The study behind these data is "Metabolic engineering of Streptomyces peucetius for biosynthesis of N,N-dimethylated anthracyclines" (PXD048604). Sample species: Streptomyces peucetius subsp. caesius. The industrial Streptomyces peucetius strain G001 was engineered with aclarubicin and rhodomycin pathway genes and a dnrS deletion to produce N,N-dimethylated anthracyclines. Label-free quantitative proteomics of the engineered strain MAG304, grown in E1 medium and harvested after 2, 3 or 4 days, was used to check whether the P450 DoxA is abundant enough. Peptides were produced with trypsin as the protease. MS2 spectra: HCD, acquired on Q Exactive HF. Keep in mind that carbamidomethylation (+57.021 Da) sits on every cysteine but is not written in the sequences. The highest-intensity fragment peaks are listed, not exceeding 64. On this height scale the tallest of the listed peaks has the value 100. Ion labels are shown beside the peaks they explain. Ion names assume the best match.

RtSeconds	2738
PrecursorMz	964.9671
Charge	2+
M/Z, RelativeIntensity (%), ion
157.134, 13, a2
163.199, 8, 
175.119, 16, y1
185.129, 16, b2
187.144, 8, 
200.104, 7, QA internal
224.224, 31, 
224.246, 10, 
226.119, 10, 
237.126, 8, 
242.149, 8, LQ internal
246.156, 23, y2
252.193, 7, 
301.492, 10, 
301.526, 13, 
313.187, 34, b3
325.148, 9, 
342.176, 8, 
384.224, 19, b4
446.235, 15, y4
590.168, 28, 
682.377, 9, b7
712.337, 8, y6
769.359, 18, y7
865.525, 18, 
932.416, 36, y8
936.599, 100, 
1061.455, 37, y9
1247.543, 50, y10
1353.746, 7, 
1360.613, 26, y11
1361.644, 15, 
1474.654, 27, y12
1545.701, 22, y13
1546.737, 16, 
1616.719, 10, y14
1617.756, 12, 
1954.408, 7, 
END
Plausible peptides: {"ALQAANLWEYGHEAEAR": "99%"}
Mods: none
Calculated monoisotopic mass: 1927.9177 Da
Error: +1.0 ppm
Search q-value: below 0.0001
Protein match: SEC-C domain-containing protein (OGH68_12980, A0ABY6I8J0)
Observed mass: 1927.920 Da